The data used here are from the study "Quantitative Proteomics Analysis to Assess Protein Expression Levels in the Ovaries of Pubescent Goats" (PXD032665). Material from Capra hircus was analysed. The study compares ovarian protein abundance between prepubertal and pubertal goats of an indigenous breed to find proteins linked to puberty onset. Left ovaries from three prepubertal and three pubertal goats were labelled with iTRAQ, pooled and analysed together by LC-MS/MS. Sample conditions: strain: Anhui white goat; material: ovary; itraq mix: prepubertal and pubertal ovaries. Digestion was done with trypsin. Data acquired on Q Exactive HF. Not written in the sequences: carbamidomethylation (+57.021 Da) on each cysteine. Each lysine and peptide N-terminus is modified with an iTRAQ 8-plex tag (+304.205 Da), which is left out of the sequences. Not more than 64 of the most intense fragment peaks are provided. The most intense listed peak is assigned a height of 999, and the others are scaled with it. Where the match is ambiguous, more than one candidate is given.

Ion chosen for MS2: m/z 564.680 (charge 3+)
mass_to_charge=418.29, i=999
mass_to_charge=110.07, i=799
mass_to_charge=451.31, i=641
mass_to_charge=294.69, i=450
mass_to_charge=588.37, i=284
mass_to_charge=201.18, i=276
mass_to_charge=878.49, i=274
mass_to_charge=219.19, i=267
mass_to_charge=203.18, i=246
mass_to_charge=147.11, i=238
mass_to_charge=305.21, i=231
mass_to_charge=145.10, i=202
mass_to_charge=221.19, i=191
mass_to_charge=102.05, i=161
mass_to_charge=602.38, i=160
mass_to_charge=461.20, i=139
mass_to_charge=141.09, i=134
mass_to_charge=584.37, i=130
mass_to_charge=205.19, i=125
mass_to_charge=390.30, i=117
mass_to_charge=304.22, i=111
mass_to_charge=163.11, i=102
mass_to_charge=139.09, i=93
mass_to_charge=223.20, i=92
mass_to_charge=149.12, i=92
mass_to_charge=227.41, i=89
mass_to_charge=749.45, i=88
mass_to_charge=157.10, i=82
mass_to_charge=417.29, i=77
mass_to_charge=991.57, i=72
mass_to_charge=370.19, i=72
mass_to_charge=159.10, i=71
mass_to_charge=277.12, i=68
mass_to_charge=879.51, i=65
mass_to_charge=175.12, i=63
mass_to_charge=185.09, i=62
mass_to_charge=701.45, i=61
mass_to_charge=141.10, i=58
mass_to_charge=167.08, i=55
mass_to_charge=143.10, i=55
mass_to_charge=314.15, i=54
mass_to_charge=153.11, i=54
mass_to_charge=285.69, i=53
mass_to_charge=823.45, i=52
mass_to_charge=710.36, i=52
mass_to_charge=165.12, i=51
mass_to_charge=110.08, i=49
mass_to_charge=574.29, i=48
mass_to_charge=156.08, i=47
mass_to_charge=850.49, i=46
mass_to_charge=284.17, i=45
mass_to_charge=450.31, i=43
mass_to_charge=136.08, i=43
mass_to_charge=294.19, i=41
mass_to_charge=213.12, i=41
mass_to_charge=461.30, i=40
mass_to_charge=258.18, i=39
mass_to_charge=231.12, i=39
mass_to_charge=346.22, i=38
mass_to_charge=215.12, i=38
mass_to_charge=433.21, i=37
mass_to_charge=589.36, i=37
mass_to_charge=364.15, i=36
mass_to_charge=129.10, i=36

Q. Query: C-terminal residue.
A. It is lysine (K).

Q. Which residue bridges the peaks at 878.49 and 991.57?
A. Difference 113.08, in line with leucine or isoleucine (L/I) (residue mass 113.08).

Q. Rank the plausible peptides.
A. LPSFELLHK (confident)

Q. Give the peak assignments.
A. 102.05 (imm. E) | 110.07 (imm. H) | 157.10 (internal PS-28) | 185.09 (internal PS) | 294.69 (y(2)^2+) | 305.21 (tag ion) | 364.15 (internal SFE) | 390.30 (a(1)) | 418.29 (b(1)) | 451.31 (y(1)) | 574.29 (internal PSFEL) | 584.37 (b(3)-18) | 588.37 (y(2)) | 602.38 (b(3)) | 701.45 (y(3)) | 749.45 (b(4)) | 850.49 (a(5)) | 878.49 (b(5)) | 991.57 (b(6))

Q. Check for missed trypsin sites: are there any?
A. No missed cleavages.

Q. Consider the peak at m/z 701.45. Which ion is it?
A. At m/z 701.45 the ion is y(3), which denotes the last 3 residues (LHK), charge 1+.

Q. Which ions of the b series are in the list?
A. b1, b3, b4, b5 and b6.